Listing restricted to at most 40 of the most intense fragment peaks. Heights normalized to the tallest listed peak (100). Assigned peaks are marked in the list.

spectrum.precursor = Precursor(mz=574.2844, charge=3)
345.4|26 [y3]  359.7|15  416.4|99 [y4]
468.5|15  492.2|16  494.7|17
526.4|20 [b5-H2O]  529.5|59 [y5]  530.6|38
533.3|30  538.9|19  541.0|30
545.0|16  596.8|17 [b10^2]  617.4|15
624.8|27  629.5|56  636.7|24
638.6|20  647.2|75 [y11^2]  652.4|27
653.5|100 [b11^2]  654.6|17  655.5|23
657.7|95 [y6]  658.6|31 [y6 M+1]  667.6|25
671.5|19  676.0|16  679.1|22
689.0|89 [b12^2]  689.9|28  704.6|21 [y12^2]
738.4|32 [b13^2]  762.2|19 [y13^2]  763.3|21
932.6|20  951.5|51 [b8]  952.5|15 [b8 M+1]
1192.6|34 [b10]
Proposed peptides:
  VVDDDYDEIQIAVAR: 0.99
Formula: C74H117N19O28 | Calculated mass: 1719.8315 Da | Mass error: -0.1 ppm | Intensity explained: 58% | Cleavages seen: 9 of 14 | Protein match: Molybdenum cofactor biosynthesis protein (JK351_04385, A0A8T5CVB5) | Residues: 76-90 | Species: Haloferax volcanii | Measured neutral mass: 1719.831 Da | Order not fixed by the main ion series: D5-E8, A14-R15

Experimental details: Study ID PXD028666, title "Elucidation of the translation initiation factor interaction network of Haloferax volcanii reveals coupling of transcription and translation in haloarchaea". Sample origin: Haloferax volcanii. Conditions of this sample: material: cytoplasmic extract, nickel affinity eluate; extract: His6-tag co-affinity isolation, tryptic digest. Digestion: trypsin. Precursors were fragmented using CID; instrument: LTQ Orbitrap Velos. The fragment scans are low resolution (about ±0.5 m/z).